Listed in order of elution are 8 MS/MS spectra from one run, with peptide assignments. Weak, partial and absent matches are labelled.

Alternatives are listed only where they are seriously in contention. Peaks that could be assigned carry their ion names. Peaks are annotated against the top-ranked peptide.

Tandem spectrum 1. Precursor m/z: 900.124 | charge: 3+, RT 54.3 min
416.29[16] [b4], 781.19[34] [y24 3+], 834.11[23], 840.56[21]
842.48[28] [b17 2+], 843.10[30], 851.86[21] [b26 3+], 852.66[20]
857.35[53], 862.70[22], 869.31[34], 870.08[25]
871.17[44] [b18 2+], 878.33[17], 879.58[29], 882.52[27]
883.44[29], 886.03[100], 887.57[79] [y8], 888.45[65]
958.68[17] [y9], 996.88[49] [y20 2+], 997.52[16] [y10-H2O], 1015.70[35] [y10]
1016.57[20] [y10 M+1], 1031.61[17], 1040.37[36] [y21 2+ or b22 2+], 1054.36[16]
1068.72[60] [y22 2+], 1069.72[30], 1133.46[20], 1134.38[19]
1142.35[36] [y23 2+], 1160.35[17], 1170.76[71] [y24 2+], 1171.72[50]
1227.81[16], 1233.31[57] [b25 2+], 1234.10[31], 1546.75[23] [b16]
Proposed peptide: (carb)-TTIGFGSPNRAGTSGVHGAPLGKEESK
Reliability: very low, 35%
Also possible: none

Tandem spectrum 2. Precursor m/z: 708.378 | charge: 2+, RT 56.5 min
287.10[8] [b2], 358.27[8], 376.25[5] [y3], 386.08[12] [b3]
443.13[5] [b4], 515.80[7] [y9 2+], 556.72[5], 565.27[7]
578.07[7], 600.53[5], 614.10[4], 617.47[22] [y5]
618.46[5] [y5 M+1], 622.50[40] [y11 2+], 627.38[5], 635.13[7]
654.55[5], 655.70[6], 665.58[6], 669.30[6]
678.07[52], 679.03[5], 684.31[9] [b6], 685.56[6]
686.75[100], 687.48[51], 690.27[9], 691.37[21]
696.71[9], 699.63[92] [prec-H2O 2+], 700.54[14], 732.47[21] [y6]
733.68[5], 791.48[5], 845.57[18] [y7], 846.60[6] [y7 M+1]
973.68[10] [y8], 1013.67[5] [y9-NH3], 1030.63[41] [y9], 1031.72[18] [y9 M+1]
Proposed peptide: (carb)-ENVGQIDQITKK
Reliability: fairly high, 85%
Also possible: none

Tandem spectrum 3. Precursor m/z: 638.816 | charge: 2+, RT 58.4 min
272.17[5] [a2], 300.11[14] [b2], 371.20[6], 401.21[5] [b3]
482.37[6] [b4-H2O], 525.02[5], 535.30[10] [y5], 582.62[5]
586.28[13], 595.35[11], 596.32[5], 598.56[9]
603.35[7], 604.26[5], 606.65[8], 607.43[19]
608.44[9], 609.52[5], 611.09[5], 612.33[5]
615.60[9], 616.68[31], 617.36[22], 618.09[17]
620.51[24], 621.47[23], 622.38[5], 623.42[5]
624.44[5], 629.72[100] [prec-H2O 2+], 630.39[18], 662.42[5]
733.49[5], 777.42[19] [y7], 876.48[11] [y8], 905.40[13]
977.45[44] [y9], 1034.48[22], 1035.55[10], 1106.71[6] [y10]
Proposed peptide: (cam)-IETVEISDDAK
Reliability: medium, 70%
Also possible: none

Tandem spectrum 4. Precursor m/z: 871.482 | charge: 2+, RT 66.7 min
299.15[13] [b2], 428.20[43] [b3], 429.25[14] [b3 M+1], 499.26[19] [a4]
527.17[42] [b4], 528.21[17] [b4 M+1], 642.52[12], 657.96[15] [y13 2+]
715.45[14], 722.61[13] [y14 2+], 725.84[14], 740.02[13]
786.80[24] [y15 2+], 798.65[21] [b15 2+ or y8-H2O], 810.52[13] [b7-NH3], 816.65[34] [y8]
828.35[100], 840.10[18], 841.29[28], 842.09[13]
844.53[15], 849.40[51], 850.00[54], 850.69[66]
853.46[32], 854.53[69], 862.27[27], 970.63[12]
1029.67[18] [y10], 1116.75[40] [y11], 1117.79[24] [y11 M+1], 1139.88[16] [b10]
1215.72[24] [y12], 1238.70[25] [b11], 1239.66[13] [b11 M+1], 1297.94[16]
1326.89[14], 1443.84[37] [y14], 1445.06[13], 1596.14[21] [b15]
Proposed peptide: (cam)-IQEVVSNVGRVSGNVK
Reliability: fairly high, 85%
Also possible: none

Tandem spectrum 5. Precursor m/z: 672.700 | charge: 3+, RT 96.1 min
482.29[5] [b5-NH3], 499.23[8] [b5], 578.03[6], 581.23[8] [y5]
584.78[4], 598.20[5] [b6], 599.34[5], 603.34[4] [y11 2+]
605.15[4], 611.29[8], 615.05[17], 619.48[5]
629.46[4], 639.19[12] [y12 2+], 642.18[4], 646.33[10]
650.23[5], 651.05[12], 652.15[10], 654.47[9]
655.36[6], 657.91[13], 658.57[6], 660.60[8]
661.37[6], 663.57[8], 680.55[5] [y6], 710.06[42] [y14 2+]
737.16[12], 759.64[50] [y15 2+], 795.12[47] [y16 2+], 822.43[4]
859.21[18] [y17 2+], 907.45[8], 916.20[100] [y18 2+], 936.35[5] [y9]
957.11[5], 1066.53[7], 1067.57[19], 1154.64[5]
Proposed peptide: (cam)-GANQAVAAARLGAQVFMVGK
Reliability: low, 55%
Also possible: none

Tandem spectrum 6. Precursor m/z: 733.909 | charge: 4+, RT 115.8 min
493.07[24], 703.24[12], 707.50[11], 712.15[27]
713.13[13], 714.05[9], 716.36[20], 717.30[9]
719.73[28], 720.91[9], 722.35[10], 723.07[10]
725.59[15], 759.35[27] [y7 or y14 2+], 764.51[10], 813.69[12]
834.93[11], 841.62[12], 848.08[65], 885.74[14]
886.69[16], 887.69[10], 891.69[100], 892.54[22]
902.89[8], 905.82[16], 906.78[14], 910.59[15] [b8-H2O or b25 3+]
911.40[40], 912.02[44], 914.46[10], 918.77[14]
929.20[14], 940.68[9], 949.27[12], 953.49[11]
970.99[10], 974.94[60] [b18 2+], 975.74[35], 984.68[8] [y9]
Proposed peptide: LFMPIRVAVTGQTHGPELPQSIELIGK as its M+1 isotope
Reliability: medium, 70%
Also possible: none

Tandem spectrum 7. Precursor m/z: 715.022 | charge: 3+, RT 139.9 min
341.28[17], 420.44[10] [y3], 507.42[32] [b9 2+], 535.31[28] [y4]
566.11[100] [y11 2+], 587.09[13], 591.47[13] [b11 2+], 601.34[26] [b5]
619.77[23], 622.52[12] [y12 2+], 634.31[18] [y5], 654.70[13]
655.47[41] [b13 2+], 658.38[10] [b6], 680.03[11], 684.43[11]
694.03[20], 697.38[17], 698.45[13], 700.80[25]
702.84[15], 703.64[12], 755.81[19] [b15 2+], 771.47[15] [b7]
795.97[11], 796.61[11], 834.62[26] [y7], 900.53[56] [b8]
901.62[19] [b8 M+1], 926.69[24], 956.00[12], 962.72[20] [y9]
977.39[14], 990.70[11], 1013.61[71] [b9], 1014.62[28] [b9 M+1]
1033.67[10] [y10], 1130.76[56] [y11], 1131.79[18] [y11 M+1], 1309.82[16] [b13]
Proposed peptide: (carb)-HADSFGIELPAGAISVDWSK
Reliability: fairly high, 85%
Also possible: none

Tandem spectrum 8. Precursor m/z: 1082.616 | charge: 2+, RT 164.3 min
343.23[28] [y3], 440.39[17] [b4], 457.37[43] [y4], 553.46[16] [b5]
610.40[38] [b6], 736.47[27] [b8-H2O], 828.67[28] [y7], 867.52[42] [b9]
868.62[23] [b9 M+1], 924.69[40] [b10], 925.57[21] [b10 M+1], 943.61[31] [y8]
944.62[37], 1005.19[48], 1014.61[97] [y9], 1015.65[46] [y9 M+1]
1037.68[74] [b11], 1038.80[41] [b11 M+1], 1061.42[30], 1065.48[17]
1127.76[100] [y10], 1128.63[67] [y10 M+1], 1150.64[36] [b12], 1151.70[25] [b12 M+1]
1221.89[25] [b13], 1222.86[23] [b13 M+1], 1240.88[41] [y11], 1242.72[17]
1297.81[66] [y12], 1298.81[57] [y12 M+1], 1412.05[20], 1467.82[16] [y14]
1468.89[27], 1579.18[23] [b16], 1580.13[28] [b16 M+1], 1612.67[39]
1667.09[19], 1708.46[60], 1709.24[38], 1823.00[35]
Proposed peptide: (carb)-IGLILGSGLGILADEIENPVK
Reliability: fairly high, 90%
Also possible: none

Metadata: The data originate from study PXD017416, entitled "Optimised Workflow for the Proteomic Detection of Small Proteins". Material from Bacillus subtilis subsp. subtilis str. 168 was analysed. Experimental condition: strain: 168 trp+; material: cells; extract: Lys-C digest; method: LTQ Orbitrap Elite, CID. Fragmentation: CID. The fragment scans are low resolution (about ±0.5 m/z).